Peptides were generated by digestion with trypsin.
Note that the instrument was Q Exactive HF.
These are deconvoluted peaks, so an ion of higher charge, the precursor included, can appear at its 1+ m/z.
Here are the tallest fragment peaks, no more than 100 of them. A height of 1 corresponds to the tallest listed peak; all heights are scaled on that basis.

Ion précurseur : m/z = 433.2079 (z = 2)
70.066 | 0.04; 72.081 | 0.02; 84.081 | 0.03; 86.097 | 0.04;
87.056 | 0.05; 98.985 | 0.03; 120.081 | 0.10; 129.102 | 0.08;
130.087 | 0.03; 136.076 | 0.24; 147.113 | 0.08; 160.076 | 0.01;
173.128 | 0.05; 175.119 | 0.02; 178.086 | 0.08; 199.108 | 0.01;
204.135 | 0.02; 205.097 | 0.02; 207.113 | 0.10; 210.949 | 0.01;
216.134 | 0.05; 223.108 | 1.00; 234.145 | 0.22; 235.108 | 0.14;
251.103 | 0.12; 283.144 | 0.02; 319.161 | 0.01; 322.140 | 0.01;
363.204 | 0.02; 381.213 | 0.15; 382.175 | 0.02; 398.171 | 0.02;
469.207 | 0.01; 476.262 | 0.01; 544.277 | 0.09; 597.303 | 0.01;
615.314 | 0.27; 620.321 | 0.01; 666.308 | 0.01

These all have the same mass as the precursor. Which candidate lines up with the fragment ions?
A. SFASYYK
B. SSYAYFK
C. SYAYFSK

SYAYFSK, choice C.

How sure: firm, 99%
Fragment annotation: 84.081 (K-NH3 immonium); 120.081 (F immonium); 129.102 (y1-H2O); 130.087 (y1-NH3); 136.076 (Y immonium); 147.113 (y1); 207.113 (internal YA-CO); 216.134 (y2-H2O); 223.108 (a2); 234.145 (y2); 235.108 (internal YA); 251.103 (b2); 322.140 (b3); 363.204 (y3-H2O); 381.213 (y3); 382.175 (internal AYF); 398.171 (internal YAY); 469.207 (internal AYFS); 544.277 (y4); 597.303 (y5-H2O); 615.314 (y5)